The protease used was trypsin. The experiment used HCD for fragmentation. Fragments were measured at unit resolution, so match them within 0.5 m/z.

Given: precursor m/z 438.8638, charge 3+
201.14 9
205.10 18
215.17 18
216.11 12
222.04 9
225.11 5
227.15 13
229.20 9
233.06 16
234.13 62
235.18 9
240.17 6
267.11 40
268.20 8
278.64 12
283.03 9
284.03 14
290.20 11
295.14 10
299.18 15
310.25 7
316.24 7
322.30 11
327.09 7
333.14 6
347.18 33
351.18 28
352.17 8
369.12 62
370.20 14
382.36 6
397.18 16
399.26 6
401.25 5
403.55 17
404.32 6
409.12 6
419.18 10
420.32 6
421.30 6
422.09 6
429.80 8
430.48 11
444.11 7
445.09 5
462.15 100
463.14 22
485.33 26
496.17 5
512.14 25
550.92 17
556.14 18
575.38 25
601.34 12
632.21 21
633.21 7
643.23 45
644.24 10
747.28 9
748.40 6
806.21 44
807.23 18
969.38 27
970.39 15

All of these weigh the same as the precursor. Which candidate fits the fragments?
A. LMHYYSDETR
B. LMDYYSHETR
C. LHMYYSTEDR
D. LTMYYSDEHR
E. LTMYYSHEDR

Select E (LTMYYSHEDR). How many b and y ions does each candidate match? 2 for A, 2 for B, 4 for C, 11 for D and 13 for E.

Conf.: 99%
Fragment ions: y2 290.20, y3 419.18, y4 556.14, y4 2+ 278.64, y5 643.23, y5 2+ 322.30, y6 806.21, y6 2+ 403.55, y7 969.38, y7 2+ 485.33, y8 2+ 550.92, y9 2+ 601.34, b2 215.17, y5 isotope 644.24, y6 isotope 807.23, y7 isotope 970.39